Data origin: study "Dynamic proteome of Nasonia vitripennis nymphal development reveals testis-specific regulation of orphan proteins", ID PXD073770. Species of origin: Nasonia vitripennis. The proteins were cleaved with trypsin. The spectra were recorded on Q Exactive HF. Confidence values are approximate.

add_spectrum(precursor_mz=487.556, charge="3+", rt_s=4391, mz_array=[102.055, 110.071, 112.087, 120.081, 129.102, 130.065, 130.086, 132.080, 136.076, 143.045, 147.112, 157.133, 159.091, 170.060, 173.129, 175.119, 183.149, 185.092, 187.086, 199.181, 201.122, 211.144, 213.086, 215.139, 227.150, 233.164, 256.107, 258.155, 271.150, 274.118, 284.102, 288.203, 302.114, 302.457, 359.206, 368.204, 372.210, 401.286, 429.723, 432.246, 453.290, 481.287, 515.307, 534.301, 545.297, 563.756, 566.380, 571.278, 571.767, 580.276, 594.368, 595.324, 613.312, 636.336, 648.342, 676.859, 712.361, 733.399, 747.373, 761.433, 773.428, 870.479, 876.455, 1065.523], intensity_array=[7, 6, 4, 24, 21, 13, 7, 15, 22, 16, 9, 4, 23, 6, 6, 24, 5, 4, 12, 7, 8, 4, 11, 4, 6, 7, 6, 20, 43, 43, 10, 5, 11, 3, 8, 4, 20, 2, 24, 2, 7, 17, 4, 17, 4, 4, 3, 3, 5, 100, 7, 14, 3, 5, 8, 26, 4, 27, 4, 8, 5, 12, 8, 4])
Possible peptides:
  DWWDDLDRPSR	near certain, 99%
Modifications: none
Elemental formula: C64H89N19O21
Calculated monoisotopic mass: 1459.6480 Da
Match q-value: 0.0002
Protein's organism: Nasonia vitripennis
Order not shown by the fragments: D1-W2, W3-D4, L6-D7, P9-S10
Explained peaks: 112.087 immonium R-NH3, 159.091 immonium W, 175.119 y1, 258.155 y4²⁺, 274.118 a2, 284.102 b2-H2O, 302.114 b2, 359.206 y3, 372.210 y6²⁺, 429.723 y7²⁺, 515.307 y4, 571.767 y9-NH3²⁺, 580.276 y9²⁺